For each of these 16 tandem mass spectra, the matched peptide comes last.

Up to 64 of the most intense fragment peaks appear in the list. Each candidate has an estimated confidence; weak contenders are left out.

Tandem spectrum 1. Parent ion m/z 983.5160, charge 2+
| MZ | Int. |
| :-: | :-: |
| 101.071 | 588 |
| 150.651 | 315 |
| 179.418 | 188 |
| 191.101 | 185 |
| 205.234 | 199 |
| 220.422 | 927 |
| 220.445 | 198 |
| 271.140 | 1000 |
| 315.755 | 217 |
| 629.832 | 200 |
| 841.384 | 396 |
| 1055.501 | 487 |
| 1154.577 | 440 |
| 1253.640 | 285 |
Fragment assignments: 841.384 y9, 1055.501 y11 +TL, 1154.577 y12 +V, 1253.640 y13 +V, 271.140 b3 +AAQ, 101.071 immonium Q
Best hit: AAQLSELVVTLGAHAGDEGK
Est. probability: 90%
Formula: C84H140N24O30 | Mass error: +0.4 ppm | Precursor neutral mass: 1965.017 Da | Order taken from the database: A1-Q3, L4-L7, T10-L11, G12-K20

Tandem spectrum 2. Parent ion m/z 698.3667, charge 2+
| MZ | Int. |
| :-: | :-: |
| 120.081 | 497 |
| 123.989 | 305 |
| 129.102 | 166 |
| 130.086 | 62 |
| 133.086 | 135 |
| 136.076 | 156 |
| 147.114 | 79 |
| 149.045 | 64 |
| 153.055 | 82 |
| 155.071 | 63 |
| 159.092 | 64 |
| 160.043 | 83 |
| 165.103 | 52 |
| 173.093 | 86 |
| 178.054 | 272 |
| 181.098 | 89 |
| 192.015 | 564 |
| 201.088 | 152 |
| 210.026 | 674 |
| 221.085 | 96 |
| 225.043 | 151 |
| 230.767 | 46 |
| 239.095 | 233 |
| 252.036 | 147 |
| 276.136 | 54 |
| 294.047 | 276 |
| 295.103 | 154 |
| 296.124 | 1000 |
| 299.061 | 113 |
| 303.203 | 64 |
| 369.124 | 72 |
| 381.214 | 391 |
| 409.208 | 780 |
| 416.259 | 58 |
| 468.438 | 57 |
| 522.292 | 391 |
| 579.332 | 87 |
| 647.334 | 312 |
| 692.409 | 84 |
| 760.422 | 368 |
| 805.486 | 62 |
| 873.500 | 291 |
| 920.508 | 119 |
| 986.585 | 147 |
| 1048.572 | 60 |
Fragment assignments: 416.259 y3 +QIR, 579.332 y4 +Y, 692.409 y5 +L, 805.486 y6 +L, 920.508 y7 +D, 1048.572 y8 +Q, 201.088 b2 +AE, 173.093 a2, 120.081 immonium F, 136.076 immonium Y
Best hit: AEFQDLLYQIR
Est. probability: 90%
Formula: C64H98N16O19 | Mass error: -0.4 ppm | Precursor neutral mass: 1394.719 Da | Order taken from the database: A1-E2, Q9-R11

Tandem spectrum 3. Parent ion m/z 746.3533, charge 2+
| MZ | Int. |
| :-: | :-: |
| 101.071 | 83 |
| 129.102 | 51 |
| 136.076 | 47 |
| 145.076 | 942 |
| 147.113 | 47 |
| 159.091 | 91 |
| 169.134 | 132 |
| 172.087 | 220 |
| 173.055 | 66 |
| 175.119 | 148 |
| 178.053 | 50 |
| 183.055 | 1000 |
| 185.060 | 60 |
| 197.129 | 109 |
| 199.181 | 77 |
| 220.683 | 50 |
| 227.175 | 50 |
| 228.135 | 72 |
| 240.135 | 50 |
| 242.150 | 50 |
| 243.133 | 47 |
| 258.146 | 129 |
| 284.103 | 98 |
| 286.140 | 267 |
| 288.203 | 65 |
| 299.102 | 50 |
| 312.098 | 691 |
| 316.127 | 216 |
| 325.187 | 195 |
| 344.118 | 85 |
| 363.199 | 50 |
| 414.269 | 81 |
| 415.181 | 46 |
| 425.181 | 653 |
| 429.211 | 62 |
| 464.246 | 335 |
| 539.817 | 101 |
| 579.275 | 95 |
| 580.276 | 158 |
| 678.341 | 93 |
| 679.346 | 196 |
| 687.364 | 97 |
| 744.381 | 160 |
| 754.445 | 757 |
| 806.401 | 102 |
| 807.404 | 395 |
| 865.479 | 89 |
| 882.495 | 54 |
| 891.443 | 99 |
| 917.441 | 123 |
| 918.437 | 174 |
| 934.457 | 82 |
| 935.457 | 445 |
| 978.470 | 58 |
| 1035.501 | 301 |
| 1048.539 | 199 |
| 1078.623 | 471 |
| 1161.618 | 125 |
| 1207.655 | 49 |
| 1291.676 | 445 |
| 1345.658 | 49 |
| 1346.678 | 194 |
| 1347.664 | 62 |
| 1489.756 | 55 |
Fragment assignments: 175.119 y1 +R, 687.364 y6, 744.381 y7 +G, 891.443 y8 +F, 978.470 y9 +S, 1035.501 y10 +G, 173.055 b2 +DG, 344.118 b4 +GN, 316.127 a4, 101.071 immonium Q
Best hit: DGGNLGSFGPGQMVR
Est. probability: 90%
Formula: C62H98N20O21S | Mass error: -1.0 ppm | Precursor neutral mass: 1490.692 Da | Order taken from the database: D1-G2, G3-N4, P10-V14

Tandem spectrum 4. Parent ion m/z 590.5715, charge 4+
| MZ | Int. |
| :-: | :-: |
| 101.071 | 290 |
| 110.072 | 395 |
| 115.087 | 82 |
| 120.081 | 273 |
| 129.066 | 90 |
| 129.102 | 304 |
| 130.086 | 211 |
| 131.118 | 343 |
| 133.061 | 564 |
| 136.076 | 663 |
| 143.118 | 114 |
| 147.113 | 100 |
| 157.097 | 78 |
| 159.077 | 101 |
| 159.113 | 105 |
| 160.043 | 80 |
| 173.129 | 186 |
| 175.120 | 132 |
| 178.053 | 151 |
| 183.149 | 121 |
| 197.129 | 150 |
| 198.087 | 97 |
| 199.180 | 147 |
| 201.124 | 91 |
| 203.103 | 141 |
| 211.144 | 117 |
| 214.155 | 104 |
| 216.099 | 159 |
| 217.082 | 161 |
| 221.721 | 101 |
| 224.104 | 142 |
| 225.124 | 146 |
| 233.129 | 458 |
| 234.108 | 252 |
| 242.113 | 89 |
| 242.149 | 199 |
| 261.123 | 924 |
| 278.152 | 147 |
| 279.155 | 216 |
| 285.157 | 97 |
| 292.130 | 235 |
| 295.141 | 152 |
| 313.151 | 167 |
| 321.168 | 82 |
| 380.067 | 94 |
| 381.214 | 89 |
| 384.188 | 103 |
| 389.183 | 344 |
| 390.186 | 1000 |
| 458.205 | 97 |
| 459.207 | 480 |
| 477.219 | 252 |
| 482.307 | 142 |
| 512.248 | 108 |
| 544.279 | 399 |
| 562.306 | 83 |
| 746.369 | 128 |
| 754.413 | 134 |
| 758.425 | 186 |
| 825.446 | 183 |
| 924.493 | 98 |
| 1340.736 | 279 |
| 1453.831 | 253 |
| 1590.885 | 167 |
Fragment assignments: 175.120 y1 +R, 924.493 y8, 1340.736 y11 +LFR, 1453.831 y12 +L, 1590.885 y13 +H, 242.149 b2 +LQ, 225.124 b2-NH3, 214.155 a2, 101.071 immonium Q, 110.072 immonium H, 120.081 immonium F
Best hit: LQLGNDQHLLFRPHEVSLSR
Est. probability: 90%
Formula: C104H167N33O30 | Mass error: +0.5 ppm | Precursor neutral mass: 2358.257 Da | Order taken from the database: L1-Q2, L3-Q7, L10-R12, P13-S19

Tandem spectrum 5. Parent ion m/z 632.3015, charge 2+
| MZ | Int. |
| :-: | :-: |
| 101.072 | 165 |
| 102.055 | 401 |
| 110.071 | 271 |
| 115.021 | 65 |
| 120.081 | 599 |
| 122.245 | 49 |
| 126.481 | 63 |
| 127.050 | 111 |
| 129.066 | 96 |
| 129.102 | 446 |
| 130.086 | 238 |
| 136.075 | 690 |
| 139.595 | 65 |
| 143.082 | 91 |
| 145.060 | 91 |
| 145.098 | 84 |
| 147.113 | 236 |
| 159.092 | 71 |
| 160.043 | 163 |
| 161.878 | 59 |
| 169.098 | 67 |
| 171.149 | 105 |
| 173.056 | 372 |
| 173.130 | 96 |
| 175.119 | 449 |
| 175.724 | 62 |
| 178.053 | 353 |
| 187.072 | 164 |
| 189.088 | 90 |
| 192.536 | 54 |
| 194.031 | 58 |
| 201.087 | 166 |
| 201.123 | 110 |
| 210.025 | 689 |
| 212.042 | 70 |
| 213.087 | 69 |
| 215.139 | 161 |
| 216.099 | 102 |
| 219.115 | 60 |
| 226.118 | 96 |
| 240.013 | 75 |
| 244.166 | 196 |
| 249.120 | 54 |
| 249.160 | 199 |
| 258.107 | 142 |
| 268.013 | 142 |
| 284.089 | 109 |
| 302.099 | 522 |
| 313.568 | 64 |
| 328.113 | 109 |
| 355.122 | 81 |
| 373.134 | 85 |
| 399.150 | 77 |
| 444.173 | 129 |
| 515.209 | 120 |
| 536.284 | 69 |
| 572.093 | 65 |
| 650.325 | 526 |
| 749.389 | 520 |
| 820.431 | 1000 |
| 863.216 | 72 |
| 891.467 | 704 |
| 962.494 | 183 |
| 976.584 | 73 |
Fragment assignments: 175.119 y1 +R, 536.284 y4 +FVD, 650.325 y5 +N, 749.389 y6 +V, 820.431 y7 +A, 891.467 y8 +A, 173.056 b2 +DG, 302.099 b3 +E, 373.134 b4 +A, 444.173 b5 +A, 515.209 b6 +A, 284.089 b3-H2O, 355.122 b4-H2O, 145.060 a2, 143.082 int AA, 187.072 int GE, 201.087 int EA, 258.107 int GEA, 102.055 immonium E, 120.081 immonium F
Best hit: DGEAAAVNFVDR
Est. probability: 99%
Formula: C53H82N16O20 | Mass error: -0.5 ppm | Precursor neutral mass: 1262.588 Da | Order taken from the database: D1-G2, F9-D11

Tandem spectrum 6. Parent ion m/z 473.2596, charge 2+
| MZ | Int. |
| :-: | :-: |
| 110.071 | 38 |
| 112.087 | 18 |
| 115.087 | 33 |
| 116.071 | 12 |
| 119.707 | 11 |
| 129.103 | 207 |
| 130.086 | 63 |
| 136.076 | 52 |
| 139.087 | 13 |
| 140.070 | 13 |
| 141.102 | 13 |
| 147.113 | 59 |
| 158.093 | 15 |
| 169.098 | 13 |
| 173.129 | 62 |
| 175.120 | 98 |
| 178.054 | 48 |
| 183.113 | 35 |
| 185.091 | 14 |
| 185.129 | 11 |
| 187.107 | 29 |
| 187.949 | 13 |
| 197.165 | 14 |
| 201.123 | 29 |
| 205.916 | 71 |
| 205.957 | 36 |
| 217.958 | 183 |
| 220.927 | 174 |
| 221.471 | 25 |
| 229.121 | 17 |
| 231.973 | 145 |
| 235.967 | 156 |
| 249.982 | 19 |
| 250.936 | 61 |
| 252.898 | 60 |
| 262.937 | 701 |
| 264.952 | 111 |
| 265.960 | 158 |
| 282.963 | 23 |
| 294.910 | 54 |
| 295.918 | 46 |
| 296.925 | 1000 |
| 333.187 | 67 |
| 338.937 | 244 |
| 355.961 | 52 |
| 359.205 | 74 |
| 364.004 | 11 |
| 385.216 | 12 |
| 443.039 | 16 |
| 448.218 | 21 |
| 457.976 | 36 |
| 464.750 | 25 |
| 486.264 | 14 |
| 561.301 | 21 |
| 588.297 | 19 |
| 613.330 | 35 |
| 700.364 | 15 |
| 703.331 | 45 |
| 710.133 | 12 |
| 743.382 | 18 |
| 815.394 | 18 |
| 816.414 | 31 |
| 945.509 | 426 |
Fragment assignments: 175.120 y1 +R, 333.187 y3 +SA, 448.218 y4 +D, 561.301 y5 +L, 359.205 y6++ +R, 229.121 b2 +LD, 385.216 b3 +R, 613.330 b5 +LD, 700.364 b6 +S, 158.093 y1-NH3, 815.394 y7-NH3, 201.123 a2, 464.750 parent-NH3++, 945.509 parent, 112.087 immonium R-NH3
Best hit: LDRLDSAR
Est. probability: 90%
Formula: C38H68N14O14 | Mass error: +0.7 ppm | Precursor neutral mass: 944.505 Da | Order taken from the database: L1-D2

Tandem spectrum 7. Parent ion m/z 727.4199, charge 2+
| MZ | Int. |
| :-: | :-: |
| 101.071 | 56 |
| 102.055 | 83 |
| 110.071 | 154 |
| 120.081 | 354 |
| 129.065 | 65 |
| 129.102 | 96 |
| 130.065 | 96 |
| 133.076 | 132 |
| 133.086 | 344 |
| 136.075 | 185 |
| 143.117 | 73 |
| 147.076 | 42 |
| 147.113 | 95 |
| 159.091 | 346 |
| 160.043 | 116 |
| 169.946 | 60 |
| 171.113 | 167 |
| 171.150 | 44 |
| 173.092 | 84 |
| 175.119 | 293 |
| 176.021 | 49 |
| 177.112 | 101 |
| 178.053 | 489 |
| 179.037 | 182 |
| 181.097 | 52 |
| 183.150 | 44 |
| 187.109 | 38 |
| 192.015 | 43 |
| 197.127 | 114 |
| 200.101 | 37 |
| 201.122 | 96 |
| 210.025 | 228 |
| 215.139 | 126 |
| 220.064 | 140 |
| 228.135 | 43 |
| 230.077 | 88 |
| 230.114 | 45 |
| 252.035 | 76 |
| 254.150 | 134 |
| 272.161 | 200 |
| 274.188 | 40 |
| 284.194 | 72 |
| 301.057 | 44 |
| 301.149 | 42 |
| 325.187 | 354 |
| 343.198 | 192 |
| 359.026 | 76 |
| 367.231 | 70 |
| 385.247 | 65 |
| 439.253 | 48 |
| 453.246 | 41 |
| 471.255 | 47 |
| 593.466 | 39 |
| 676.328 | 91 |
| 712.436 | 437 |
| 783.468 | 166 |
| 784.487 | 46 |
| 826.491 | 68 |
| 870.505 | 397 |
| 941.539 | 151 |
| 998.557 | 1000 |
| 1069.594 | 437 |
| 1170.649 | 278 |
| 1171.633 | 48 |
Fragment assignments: 175.119 y1 +R, 274.188 y2 +V, 712.436 y6, 783.468 y7 +A, 870.505 y8 +S, 941.539 y9 +A, 998.557 y10 +G, 1069.594 y11 +A, 1170.649 y12 +T, 171.113 b2 +IG, 284.194 b3 +I, 385.247 b4 +T, 367.231 b4-H2O, 143.117 a2, 200.101 int AGA, 230.114 int TAG, 254.150 int GIT-H2O, 272.161 int GIT, 301.149 int TAGA, 343.198 int GITA, 439.253 int PEVL, 102.055 immonium E
Best hit: IGITAGASAPEVLVR
Est. probability: 99%
Formula: C64H112N18O20 | Mass error: -3.3 ppm | Precursor neutral mass: 1452.825 Da | Order taken from the database: I1-G2, P10-L13

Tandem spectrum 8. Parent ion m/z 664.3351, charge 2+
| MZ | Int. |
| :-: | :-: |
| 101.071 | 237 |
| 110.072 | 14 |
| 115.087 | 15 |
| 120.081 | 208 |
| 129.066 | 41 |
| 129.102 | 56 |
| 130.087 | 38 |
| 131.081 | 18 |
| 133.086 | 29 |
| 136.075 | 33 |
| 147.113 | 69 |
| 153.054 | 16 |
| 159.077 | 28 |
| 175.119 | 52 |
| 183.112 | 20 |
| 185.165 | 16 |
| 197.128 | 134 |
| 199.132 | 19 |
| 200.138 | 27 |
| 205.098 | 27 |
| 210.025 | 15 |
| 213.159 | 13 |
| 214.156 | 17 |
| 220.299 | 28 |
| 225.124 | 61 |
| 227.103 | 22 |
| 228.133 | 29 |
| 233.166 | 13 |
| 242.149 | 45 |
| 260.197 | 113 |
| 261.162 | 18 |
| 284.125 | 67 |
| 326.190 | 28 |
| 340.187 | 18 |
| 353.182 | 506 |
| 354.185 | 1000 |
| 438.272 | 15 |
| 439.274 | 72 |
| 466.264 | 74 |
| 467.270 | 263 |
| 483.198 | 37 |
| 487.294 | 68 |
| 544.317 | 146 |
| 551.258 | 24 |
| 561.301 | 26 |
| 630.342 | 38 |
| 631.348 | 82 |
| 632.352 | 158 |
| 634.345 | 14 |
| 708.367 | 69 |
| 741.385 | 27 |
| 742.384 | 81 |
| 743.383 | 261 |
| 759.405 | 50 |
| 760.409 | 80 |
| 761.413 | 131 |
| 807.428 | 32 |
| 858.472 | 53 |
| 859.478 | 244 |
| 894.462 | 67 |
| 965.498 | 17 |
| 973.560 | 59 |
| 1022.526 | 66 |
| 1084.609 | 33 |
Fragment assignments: 175.119 y1 +R, 561.301 y5, 708.367 y6 +F, 807.428 y7 +V, 894.462 y8 +S, 965.498 y9 +A, 1022.526 y10 +G, 159.077 b2 +SA, 131.081 a2, 120.081 immonium F
Best hit: SAFGASVFALSDR
Est. probability: 90%
Formula: C59H90N16O19 | Mass error: -0.9 ppm | Precursor neutral mass: 1326.656 Da | Order taken from the database: S1-A2, A9-D12

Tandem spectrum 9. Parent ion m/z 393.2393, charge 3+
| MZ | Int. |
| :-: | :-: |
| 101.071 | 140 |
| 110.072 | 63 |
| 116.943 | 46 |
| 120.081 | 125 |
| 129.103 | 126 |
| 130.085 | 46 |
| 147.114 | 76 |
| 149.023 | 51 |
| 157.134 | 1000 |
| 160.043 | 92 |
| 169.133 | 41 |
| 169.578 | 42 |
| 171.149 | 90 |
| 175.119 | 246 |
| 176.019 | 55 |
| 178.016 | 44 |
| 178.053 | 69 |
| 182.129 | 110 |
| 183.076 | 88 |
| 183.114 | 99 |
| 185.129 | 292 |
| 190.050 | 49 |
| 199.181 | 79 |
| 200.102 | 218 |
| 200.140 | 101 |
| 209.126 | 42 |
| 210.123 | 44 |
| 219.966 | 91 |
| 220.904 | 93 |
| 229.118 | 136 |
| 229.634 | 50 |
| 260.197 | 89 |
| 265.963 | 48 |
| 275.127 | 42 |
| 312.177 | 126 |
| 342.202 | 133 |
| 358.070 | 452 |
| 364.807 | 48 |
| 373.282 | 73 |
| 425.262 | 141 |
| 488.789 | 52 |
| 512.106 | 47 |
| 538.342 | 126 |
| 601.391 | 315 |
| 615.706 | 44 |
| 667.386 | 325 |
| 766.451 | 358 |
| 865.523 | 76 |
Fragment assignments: 175.119 y1 +R, 312.177 y2 +H, 425.262 y3 +L, 538.342 y4 +L, 667.386 y5 +E, 766.451 y6 +V, 865.523 y7 +V, 185.129 b2 +LA, 488.789 y8-NH3++, 157.134 a2, 200.102 int AQ, 229.118 int VE, 342.202 int VEL, 101.071 immonium Q, 110.072 immonium H
Best hit: LAQVVELLHR
Est. probability: 99%
Formula: C53H92N16O14 | Mass error: -1.5 ppm | Precursor neutral mass: 1176.696 Da | Order taken from the database: L1-A2

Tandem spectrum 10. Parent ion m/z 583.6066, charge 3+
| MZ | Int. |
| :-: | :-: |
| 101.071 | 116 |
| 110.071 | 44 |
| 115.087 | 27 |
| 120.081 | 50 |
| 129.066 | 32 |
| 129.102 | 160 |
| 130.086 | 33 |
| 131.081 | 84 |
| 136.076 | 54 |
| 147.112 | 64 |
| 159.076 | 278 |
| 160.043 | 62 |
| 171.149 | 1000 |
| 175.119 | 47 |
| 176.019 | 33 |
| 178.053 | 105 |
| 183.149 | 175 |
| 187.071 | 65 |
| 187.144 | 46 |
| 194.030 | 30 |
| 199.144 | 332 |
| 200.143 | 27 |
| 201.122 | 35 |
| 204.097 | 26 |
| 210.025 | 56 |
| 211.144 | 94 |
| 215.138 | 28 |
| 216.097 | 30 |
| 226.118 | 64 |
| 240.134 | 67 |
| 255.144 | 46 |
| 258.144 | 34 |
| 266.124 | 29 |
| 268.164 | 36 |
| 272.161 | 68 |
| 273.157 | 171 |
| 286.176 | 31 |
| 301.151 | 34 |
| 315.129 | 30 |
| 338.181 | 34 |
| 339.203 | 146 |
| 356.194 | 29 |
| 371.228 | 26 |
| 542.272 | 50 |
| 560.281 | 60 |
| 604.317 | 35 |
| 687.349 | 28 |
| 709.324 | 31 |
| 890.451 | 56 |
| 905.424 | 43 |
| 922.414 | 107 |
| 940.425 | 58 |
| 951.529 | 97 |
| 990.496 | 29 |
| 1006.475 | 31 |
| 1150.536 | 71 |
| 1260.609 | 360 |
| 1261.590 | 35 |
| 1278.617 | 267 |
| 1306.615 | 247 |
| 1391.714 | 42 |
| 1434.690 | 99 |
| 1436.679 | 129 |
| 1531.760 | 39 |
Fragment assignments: 175.119 y1 +R, 890.451 y7, 1150.536 y9 +ME, 1306.615 y11 +GV, 1434.690 y12 +Q, 187.071 b2 +DA, 315.129 b3 +Q, 159.076 a2, 101.071 immonium Q
Best hit: DAQQGVMELREEGMR
Est. probability: 90%
Formula: C69H117N23O26S2 | Mass error: -0.1 ppm | Precursor neutral mass: 1747.798 Da | Order taken from the database: D1-A2, G5-V6, M7-E8, L9-M14

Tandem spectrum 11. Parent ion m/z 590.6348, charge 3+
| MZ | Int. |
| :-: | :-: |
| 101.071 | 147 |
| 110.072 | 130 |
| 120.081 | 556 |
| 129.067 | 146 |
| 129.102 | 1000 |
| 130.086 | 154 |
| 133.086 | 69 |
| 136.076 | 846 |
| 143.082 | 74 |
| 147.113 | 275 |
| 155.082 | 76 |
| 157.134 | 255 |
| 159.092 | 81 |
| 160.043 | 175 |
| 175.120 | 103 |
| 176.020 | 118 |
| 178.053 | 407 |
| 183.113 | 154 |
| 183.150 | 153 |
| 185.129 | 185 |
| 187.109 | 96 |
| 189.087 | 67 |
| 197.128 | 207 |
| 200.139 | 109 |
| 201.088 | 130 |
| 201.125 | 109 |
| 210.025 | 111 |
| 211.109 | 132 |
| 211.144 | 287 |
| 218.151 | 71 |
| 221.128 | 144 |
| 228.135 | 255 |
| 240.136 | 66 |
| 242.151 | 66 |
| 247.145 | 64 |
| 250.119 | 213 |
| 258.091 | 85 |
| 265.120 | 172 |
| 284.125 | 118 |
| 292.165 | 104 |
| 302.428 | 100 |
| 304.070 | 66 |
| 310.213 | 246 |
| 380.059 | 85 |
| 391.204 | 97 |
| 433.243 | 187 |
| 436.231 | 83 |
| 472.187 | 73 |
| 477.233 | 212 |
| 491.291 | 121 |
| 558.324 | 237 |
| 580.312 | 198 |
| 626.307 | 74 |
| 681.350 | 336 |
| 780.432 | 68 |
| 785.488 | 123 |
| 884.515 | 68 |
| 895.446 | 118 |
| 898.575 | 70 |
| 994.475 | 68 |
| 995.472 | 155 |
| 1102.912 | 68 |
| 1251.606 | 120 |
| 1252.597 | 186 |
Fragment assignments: 147.113 y1 +K, 218.151 y2 +A, 433.243 y5 +GSA, 580.312 y6 +F, 681.350 y7 +T, 780.432 y8 +V, 895.446 y9 +D, 1251.606 y12 +PC(cam)V, 626.307 y12++, 228.135 b2 +LN, 391.204 b3 +Y, 129.102 y1-H2O, 130.086 y1-NH3, 201.125 y2-NH3, 211.109 b2-NH3, 200.139 a2, 472.187 int PC(cam)VD, 120.081 immonium F, 136.076 immonium Y
Best hit: LNYKPC(cam)VDVTFGSAAK
Est. probability: 99%
Formula: C79H124N20O24S | Mass error: +0.4 ppm | Precursor neutral mass: 1768.883 Da | Order taken from the database: L1-N2, P5-V7, G12-A14

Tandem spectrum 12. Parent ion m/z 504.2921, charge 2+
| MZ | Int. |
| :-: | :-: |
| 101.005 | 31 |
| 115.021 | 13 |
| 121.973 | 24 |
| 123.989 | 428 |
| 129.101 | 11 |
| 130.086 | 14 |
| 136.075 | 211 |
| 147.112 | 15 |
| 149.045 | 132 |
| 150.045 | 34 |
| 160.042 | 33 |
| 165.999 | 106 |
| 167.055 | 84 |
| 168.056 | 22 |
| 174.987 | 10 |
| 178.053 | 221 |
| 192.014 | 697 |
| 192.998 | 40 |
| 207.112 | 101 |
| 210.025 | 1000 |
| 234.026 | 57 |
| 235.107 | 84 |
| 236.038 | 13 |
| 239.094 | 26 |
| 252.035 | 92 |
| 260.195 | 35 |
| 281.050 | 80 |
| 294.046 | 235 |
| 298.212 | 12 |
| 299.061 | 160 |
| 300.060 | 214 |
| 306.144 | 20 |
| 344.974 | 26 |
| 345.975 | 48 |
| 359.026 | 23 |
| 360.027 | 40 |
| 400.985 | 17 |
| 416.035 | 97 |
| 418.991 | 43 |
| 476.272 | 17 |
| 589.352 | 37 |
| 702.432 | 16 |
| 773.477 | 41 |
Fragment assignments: 147.112 y1 +K, 260.195 y2 +I, 476.272 y4 +TD, 589.352 y5 +I, 702.432 y6 +I, 773.477 y7 +A, 235.107 b2 +YA, 306.144 b3 +A, 129.101 y1-H2O, 130.086 y1-NH3, 207.112 a2, 136.075 immonium Y
Best hit: YAAIITDIK
Est. probability: 90%
Formula: C47H78N10O14 | Mass error: -0.2 ppm | Precursor neutral mass: 1006.570 Da | Order taken from the database: Y1-A2, T6-D7

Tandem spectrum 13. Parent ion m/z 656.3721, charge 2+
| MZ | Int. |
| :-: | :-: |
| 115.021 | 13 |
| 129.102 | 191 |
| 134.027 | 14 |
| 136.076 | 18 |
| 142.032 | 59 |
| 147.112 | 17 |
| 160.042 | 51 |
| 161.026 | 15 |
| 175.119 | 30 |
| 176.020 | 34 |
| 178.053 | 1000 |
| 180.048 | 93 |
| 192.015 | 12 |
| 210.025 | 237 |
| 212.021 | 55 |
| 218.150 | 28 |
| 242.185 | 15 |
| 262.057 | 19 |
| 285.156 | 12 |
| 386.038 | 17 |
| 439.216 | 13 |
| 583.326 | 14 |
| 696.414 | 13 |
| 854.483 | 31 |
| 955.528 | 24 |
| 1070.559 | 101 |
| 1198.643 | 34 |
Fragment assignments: 175.119 y1 +R, 583.326 y5, 696.414 y6 +I, 854.483 y8 +GT, 955.528 y9 +T, 1070.559 y10 +D, 1198.643 y11 +K, 242.185 b2 +IK
Best hit: IKDTGTITLGHR
Est. probability: 90%
Formula: C56H98N18O18 | Mass error: -0.8 ppm | Precursor neutral mass: 1310.730 Da | Order taken from the database: G5-T6, T8-H11

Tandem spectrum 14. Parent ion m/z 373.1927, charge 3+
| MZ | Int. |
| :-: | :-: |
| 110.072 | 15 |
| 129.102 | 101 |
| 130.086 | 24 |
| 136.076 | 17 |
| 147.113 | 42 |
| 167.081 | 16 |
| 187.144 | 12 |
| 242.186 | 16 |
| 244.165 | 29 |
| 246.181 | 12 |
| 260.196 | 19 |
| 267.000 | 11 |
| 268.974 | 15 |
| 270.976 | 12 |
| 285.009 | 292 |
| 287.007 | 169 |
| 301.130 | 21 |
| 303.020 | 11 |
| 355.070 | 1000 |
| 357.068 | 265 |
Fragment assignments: 147.113 y1 +K, 246.181 y2 +V, 301.130 b2 +YH, 129.102 y1-H2O, 130.086 y1-NH3, 110.072 immonium H, 136.076 immonium Y
Best hit: YHLGGNTEVK
Est. probability: 90%
Formula: C49H76N14O16 | Mass error: -0.1 ppm | Precursor neutral mass: 1116.556 Da | Order taken from the database: Y1-H2, L3-E8

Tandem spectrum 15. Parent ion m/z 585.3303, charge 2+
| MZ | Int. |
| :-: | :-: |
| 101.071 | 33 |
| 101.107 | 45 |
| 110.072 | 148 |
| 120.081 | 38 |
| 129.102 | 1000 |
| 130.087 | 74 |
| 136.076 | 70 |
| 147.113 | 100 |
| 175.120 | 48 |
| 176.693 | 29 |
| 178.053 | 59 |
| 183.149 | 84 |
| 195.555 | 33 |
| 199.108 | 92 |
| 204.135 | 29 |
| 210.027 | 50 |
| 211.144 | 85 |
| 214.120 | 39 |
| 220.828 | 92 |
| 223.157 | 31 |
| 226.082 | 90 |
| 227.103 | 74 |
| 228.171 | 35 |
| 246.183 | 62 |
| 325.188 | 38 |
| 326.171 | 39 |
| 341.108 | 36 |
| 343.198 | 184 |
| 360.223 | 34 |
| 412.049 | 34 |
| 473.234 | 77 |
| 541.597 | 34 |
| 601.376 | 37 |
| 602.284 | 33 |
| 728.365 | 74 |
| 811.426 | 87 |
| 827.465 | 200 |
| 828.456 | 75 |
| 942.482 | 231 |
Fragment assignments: 147.113 y1 +K, 204.135 y2 +G, 827.465 y8, 942.482 y9 +D, 228.171 b2 +KV, 343.198 b3 +D, 129.102 y1-H2O, 130.087 y1-NH3, 211.144 b2-NH3, 325.188 b3-H2O, 326.171 b3-NH3, 101.107 a1, 101.071 immonium Q
Best hit: KVDDPQVLAGK
Est. probability: 90%
Formula: C51H88N14O17 | Mass error: +0.7 ppm | Precursor neutral mass: 1168.646 Da | Order taken from the database: K1-V2, D4-A9

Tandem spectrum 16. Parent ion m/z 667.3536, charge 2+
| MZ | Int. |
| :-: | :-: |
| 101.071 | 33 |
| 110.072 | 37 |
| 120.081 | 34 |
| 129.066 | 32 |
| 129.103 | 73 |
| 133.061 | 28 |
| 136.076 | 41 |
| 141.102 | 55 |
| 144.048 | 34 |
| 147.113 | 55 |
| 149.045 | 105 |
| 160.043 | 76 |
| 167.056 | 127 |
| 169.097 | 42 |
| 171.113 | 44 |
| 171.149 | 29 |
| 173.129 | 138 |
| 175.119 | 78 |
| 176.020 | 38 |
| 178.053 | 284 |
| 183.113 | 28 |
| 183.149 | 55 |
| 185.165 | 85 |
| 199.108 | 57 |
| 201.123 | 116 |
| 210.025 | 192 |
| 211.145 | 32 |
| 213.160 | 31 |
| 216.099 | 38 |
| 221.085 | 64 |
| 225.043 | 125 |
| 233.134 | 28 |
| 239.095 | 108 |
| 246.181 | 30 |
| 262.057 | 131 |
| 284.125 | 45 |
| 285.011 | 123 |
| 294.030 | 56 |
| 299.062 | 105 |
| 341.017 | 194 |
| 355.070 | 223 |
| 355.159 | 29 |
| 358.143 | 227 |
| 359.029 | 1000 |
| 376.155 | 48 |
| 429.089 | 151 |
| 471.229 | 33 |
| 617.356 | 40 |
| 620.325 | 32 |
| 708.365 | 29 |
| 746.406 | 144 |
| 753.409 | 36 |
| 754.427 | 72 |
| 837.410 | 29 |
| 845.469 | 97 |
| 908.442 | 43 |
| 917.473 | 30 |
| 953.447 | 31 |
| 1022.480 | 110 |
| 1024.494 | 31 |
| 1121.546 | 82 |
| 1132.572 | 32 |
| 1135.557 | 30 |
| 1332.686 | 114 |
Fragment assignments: 147.113 y1 +K, 620.325 y6, 1024.494 y10, 1121.546 y11 +P, 213.160 b2 +IV, 129.103 y1-H2O, 185.165 a2, 120.081 immonium F
Best hit: IVPADAFAATETK
Est. probability: 90%
Formula: C60H96N14O20 | Mass error: +0.1 ppm | Precursor neutral mass: 1332.693 Da | Order taken from the database: I1-V2, A4-F7, A8-T12

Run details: Cleaved with trypsin. Acquisition instrument: Orbitrap Fusion. The peak lists were processed by MaxQuant, which moves fragments of known charge to their 1+ m/z.